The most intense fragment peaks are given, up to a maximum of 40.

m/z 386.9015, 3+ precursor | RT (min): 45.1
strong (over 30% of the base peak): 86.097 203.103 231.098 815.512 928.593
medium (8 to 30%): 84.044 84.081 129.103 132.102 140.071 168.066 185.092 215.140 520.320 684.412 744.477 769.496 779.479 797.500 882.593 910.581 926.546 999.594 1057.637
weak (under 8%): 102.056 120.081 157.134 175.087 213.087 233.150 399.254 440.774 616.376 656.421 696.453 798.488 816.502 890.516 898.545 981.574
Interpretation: TEIAKRLNTI (confident, 99%)
PTMs: none
Molecular formula: C50H91N15O16
Theoretical neutral mass: 1157.6768 Da
Intensity explained: 70%
Observed mass: 1157.683 Da
Residues the ladder does not order: R6-N8
Fragment assignments: immonium E-H2O = 84.044, immonium K-NH3 = 84.081, immonium L/I = 86.097, immonium E = 102.056, y1 = 132.102, a2 = 203.103, b2-H2O = 213.087, y2-H2O = 215.140, b2 = 231.098, y2 = 233.150, y7-H2O++ = 399.254, y9-H2O++ = 520.320, y5 = 616.376, y6 = 744.477, y7-H2O = 797.500, y7-NH3 = 798.488, y7 = 815.512, a8 = 898.545, y8-H2O = 910.581, b8 = 926.546, y8 = 928.593, y9 = 1057.637

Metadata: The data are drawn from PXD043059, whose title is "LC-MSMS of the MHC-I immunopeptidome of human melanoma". Sample origin: Homo sapiens. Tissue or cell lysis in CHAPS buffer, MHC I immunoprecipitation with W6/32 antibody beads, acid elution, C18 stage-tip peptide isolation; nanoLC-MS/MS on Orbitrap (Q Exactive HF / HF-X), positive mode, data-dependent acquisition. Recorded for this sample: extract: MHC class I immunoprecipitated peptides. Note that the peptides were measured with no protease digestion.